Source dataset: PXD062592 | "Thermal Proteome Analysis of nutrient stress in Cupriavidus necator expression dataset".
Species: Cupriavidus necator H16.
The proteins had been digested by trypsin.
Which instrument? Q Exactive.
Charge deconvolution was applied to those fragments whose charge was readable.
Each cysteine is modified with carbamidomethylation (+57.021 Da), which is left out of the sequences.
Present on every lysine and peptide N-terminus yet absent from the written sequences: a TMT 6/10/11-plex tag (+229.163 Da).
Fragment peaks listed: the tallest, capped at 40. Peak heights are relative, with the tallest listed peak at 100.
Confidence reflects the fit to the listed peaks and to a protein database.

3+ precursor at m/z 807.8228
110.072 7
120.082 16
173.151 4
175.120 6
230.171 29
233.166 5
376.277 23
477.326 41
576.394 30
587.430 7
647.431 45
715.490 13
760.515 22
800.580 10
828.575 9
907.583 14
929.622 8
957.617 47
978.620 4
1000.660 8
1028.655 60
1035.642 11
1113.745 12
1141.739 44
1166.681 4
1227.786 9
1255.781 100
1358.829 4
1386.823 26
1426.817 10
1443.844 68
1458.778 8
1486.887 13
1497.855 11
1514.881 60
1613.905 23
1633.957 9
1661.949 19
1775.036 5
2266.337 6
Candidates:
1. KQIEALNMGAFLAVTK: 0.99
Mods: only the fixed ones; Theoretical neutral mass: 2420.4434 Da; Mass error: +1.3 ppm; Intensity explained: 93%; Backbone bonds with an ion: 15 of 15; Protein: Probable cytosol aminopeptidase (pepA, Q0K7F5); Position in protein: 241-256; Observed mass: 2420.447 Da
Peak labels:
  120.08 imm(F)
  230.17 intact tag
  376.28 y1
  477.33 y2
  576.39 y3
  587.43 b1
  647.43 y4
  715.49 b2
  760.52 y5
  800.58 a3
  828.58 b3
  907.58 y6
  929.62 a4
  957.62 b4
  978.62 y7
  1000.66 a5
  1028.66 b5
  1035.64 y8
  1113.75 a6
  1141.74 b6
  1166.68 y9
  1227.79 a7
  1255.78 b7
  1358.83 a8
  1386.82 b8
  1426.82 b9-NH3
  1443.84 b9
  1486.89 a10
  1497.86 b10-NH3
  1514.88 b10
  1633.96 a11
  1661.95 b11
  1775.04 b12